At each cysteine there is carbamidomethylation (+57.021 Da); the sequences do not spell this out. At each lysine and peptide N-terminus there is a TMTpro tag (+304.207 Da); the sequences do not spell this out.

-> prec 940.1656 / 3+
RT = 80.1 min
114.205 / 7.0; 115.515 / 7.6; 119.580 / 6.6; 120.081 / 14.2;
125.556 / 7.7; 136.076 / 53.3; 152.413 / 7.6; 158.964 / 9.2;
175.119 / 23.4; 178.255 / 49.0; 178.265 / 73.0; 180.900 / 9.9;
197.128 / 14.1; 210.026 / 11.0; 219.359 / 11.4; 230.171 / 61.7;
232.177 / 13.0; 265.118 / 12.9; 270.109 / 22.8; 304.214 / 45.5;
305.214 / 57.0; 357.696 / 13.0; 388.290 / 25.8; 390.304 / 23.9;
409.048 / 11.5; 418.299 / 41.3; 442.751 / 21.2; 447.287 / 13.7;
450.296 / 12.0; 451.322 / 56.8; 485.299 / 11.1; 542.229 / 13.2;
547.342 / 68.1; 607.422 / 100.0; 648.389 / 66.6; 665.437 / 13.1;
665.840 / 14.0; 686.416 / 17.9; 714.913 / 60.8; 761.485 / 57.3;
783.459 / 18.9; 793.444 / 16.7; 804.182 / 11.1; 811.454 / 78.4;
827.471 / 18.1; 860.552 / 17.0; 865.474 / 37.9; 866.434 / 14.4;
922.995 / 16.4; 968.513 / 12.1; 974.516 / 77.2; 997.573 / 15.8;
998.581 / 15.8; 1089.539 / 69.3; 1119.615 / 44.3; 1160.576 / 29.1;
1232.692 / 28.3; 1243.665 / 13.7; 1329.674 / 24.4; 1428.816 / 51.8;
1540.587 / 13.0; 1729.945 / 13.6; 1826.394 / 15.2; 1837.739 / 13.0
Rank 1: LETYYN(deam)ATEPVISFYDKR
Confidence: high, 99%
Molecular formula: C118[13C]14H198N24[15N]4O39
Monoisotopic mass: 2817.4722 Da
Mass error: +1.0 ppm
Matched intensity: 58%
Bond coverage: 12 of 17
Organism: Mus musculus
Neutral mass: 2817.475 Da
Peak annotations:
y2+	607.42
b4+	811.45
b5+	974.52
b6+	1089.54
b2+	547.34
b3+	648.39
y9++	714.91
intact tag	305.21
immonium Y	136.08
y9+	1428.82
y2++	304.21
y6+	1119.62
b1+	418.30
y12++	865.47
b7+	1160.58
y7+	1232.69
a1+	390.30
y1+	175.12
a4+	783.46
b4-H2O+	793.44
y13++	923.00
immonium F	120.08
int PV	197.13
y12+	1729.95
int TY	265.12

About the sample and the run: This sample is of Mus musculus origin. Sample details: material: heart. The enzyme used for digestion was trypsin. Acquisition: HCD on Orbitrap Fusion Lumos.